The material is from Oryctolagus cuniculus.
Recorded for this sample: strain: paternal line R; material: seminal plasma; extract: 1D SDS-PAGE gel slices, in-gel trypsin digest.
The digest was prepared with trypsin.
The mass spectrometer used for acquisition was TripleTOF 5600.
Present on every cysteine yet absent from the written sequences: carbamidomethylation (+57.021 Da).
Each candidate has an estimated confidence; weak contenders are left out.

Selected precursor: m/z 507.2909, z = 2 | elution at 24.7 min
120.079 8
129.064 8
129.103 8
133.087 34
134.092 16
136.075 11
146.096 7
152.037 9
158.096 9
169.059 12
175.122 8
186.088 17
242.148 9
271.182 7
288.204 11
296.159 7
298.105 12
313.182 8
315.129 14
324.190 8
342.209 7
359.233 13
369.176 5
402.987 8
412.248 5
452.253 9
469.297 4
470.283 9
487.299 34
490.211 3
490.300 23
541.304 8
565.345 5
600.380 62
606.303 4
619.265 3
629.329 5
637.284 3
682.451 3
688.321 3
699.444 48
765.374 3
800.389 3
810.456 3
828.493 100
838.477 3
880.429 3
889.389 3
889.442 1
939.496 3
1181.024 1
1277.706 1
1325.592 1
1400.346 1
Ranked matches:
- GQEVLQAIR - very strong
Chemical formula: C43H76N14O14 | Calculated monoisotopic mass: 1012.5665 Da | Bond coverage: 7 of 8 | Taxon: Oryctolagus cuniculus | Precursor neutral mass: 1012.567 Da | Residues whose order the peaks leave open: G1-Q2
Fragment assignments: y7 828.493 | y5 600.380 | y6 699.444 | y4 487.299 | b2 186.088 | b3 315.129 | y3 359.233 | b2-NH3 169.059 | b3-NH3 298.105 | y2 288.204 | int LQ 242.148 | y1 175.122 | y3-NH3 342.209